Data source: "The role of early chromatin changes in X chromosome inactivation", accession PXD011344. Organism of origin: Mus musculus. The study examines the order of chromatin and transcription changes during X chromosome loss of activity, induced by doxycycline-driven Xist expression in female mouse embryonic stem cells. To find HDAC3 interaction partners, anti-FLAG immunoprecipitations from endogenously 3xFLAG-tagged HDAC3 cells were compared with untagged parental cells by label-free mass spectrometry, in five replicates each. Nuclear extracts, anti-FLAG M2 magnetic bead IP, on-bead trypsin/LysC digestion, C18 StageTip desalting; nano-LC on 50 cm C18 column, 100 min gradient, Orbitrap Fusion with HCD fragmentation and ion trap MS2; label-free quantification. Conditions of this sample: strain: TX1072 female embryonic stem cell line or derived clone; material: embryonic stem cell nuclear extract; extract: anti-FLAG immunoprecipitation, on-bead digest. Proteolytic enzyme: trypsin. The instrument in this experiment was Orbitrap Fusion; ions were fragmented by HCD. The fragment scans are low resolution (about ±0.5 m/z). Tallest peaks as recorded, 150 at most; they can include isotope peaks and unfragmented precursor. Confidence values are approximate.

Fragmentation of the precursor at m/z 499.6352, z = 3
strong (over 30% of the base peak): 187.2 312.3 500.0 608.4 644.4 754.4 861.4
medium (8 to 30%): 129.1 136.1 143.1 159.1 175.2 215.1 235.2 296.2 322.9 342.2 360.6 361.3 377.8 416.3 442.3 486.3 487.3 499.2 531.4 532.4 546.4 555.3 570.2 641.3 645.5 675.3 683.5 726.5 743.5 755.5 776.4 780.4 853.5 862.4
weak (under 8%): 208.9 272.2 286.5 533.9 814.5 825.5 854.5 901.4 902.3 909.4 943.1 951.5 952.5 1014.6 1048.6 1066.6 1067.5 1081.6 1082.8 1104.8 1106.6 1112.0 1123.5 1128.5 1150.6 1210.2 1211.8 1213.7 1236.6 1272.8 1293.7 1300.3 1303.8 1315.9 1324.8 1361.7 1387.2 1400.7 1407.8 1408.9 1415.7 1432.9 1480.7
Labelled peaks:
  175.2 y1
  416.3 y3
  208.9 y3++
  531.4 y4
  644.4 y5
  322.9 y5++
  743.5 y6
  814.5 y7
  272.2 y7+++
  555.3 b5
  342.2 b6++
  754.4 b7
  377.8 b7++
  853.5 b8
  1081.6 b10
  143.1 a2
  683.5 b6 or y12-H2O++
  726.5 y6-NH3 or a7
  645.5 y5 isotope
  755.5 b7 isotope
  854.5 b8 isotope
Top candidate: LGRLDQAVLDLKR
Match probability: 99%
Formula: C65H117N21O19 | Intensity explained: 38% | Bonds covered: 7 of 12 | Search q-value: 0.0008 | From protein: Protein unc-45 homolog A (Unc45a, Q99KD5) | Residues: 105-117 | Taxon: Mus musculus | Neutral mass: 1495.884 Da | Stretches of unproven order: L1-D5, L11-K12